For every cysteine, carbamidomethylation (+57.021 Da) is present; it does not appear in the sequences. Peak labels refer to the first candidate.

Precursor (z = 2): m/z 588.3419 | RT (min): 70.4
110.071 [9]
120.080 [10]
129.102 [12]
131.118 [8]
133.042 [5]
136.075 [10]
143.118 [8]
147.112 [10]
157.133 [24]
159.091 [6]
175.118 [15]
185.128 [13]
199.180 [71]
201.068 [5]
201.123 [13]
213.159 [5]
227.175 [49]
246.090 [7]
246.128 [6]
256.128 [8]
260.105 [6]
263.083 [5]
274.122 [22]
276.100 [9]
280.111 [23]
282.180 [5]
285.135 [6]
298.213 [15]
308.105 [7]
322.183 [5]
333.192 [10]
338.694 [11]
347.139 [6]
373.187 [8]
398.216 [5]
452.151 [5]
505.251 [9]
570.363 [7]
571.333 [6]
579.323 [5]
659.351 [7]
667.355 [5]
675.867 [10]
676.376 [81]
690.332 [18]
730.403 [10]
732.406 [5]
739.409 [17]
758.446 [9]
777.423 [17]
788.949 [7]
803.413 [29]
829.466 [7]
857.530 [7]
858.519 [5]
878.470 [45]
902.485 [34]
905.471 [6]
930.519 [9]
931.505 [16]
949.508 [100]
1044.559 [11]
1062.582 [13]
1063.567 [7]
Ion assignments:
y1	175.12
y2	322.18
y5	579.32
y6	676.38
y6++	338.69
y7	777.42
y8	878.47
y9	949.51
y10	1062.58
b2	227.18
b3	298.21
y6-NH3	659.35
y9-H2O	931.51
a2	199.18
internal LA-CO	157.13
internal LA	185.13
internal PSA	256.13
immonium F	120.08
Peptide call: ILATTPSAVFR
Est. probability: 99%
Other contenders: -
PTMs: none
Elemental formula: C54H90N14O15
Calculated mass: 1174.6710 Da
Mass error: -1.5 ppm
Share of listed intensity explained: 53%
Cleavages seen: 8 of 10
Taxon: Homo sapiens
Observed mass: 1174.669 Da
Residues the ladder does not order: S7-V9

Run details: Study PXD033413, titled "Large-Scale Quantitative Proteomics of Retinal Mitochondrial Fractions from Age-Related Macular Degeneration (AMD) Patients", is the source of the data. The origin of the sample is Homo sapiens. Sample conditions: material: retinal pigment epithelium, organelle-enriched fraction; clinical group: early AMD (Minnesota Grading System stage 2). Enzyme used for proteolysis: trypsin. Which instrument? Orbitrap Fusion Lumos.